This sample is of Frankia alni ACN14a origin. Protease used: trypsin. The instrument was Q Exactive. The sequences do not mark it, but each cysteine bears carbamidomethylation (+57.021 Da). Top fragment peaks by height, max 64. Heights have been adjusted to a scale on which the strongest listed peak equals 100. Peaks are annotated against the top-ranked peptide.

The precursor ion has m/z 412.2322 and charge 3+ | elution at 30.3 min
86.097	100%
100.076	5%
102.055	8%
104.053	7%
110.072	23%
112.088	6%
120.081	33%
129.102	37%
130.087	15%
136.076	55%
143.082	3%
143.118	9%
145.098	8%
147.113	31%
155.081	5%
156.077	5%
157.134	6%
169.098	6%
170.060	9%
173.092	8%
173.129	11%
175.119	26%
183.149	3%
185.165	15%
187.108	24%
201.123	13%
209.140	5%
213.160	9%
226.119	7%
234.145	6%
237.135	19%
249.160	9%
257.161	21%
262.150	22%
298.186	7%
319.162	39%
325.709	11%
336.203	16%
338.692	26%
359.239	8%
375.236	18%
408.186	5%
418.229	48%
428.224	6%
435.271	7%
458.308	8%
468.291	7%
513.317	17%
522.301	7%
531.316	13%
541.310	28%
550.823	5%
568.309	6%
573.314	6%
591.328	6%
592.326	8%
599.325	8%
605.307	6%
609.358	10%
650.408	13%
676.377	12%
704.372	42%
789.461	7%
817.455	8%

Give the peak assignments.
147.113  y1
319.162  y3
418.229  y4
531.316  y5
568.309  y10(2+)
428.224  b4
541.310  b5
704.372  b6
817.455  b7
129.102  y1-H2O
130.087  y1-NH3
262.150  b5-H2O(2+)
187.108  a2
513.317  a5
676.377  a6
789.461  a7
185.165  internal-IV-CO
213.160  internal-IV
86.097  imm. L/I
112.088  imm. R-NH3
136.076  imm. Y

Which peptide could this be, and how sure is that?
VDRGIYIVGDK, 99%

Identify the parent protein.
Uncharacterized protein (FRAAL6597, Q0RBG6), residues 457 to 467.

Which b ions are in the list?
b4, b5, b6 and b7.

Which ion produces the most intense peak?
The identity of the m/z 86.097 peak is imm. L/I: the immonium ion of leucine or isoleucine.